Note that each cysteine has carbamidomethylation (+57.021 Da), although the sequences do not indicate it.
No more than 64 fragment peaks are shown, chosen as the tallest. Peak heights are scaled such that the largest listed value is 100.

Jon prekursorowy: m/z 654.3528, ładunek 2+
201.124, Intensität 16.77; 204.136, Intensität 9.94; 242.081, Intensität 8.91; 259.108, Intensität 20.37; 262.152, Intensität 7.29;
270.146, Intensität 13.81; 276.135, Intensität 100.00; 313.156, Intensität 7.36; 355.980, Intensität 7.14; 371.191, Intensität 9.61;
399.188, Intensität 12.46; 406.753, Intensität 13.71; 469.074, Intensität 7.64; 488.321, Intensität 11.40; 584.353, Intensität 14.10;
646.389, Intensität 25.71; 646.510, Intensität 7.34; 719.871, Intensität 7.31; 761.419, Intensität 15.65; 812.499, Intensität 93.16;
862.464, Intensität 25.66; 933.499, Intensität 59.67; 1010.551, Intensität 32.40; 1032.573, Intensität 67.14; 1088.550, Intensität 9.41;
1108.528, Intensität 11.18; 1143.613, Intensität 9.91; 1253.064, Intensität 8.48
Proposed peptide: FQVATDALK[+72.0211]SR (0.70)
Fragment ions: 259.11 [b2-NH3]; 262.15 [y2]; 276.14 [b2]; 646.39 [y5]; 761.42 [y6]; 862.46 [y7]; 933.50 [y8]; 1032.57 [y9]; 1143.61 [y10-NH3]

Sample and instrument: Species of origin: Homo sapiens. Sample conditions: strain: HepG2; material: cells; health: hepatoblastoma; genotype: SIRT1 knockout; extract: lysine lactylation peptide enrichment (pan anti-Kla). The peptides come from proteins digested with trypsin. Instrument = Q Exactive HF; fragmentation = HCD.